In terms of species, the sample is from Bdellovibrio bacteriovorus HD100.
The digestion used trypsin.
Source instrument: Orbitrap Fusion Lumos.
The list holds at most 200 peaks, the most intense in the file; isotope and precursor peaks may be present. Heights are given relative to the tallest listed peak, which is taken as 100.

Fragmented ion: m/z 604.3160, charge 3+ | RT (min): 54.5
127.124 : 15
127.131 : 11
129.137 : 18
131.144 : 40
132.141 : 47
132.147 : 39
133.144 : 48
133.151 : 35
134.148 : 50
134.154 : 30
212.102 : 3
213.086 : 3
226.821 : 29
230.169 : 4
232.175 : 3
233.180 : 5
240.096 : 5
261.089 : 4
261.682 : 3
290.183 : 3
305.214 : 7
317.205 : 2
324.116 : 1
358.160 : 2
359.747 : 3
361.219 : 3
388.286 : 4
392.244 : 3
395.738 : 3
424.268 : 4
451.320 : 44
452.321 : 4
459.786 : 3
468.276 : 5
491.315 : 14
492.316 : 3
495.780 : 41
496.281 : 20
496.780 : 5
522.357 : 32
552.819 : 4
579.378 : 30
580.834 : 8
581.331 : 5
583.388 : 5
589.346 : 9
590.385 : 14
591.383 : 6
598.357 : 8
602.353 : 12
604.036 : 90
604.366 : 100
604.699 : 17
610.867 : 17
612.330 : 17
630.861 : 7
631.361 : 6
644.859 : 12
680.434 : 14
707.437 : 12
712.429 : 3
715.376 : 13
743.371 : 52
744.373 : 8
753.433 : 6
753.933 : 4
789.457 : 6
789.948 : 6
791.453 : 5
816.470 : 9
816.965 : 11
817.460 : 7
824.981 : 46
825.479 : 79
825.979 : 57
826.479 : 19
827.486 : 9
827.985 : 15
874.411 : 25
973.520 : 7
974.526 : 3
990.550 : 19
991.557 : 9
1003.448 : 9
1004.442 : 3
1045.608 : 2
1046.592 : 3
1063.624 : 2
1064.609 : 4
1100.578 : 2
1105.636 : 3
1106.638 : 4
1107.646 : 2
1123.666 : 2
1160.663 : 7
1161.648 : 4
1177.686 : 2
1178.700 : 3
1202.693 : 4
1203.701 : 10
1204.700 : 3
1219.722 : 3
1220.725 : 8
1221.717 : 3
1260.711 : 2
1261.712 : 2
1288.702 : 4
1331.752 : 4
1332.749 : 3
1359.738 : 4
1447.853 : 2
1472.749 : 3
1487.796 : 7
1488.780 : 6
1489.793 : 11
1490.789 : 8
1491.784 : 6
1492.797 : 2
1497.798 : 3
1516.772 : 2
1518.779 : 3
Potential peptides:
1) [+304.2071]-YSGMMEQTGAK[+304.2071]	99%
Modifications: a TMTpro tag on the N-terminus and a TMTpro tag on K11; Formula: C65[13C]14H129N15[15N]4O24S2; Bonds covered: 8 of 10; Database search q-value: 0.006; Protein: Uncharacterized protein (Bd3558, Q6MHI4); Position in protein: 221-231; Species: Bdellovibrio bacteriovorus; Observed mass: 1809.926 Da; Stretches of unproven order: S2-G3, Q7-T8
Fragment annotation:
ion	m/z
reporter	127.124
reporter	127.131
reporter	129.137
reporter	131.144
reporter	132.141
reporter	132.147
reporter	133.144
reporter	133.151
reporter	134.148
reporter	134.154
y2++	261.682
intact tag	305.214
y5-H2O++	395.738
y1	451.320
y1 isotope	452.321
b1	468.276
y2	522.357
y3	579.378
b3	612.330
a4	715.376
b4	743.371
b4 isotope	744.373
y5-NH3	791.453
b5	874.411
b6	1003.448
b6 isotope	1004.442